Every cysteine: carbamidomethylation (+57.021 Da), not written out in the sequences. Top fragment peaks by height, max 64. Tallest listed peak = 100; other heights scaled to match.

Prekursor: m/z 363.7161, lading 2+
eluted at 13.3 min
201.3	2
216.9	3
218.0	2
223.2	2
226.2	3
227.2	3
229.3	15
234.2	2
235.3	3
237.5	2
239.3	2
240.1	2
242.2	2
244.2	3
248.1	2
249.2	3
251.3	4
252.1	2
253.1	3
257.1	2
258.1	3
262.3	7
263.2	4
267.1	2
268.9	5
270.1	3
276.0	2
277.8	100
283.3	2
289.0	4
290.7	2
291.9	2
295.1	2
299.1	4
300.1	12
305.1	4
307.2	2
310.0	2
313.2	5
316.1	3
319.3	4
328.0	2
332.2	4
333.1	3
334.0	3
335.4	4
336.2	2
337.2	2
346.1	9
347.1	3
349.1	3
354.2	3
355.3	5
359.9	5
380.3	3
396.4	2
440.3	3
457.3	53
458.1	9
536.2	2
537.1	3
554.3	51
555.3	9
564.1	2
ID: TAPPGKR
Match probability: 90%
Modifications: none
Elemental formula: C31H55N11O9
Precursor mass error: -1.1 ppm
Explained intensity: 57%
Cleavages seen: 2 of 6
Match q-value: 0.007
Species: Bacillus subtilis
Observed mass: 725.418 Da
Fragment assignments: 229.3 [y4^2]; 252.1 [b3-H2O]; 277.8 [y5^2]; 457.3 [y4]; 458.1 [y4 13C]; 554.3 [y5]; 555.3 [y5 13C]

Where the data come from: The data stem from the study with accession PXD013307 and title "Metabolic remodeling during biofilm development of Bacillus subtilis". The sample was sourced from Bacillus subtilis subsp. subtilis NCIB 3610 = ATCC 6051 = DSM 10. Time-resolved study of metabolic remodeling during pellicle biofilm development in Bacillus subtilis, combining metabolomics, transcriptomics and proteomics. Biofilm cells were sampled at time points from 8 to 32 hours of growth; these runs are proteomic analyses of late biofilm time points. Experimental condition: strain: NCIB 3610; material: pellicle biofilm cells; time: 32 h. The digestion used trypsin. MS/MS fragmentation: HCD. Low-resolution MS/MS; allow 0.5 m/z on fragment masses.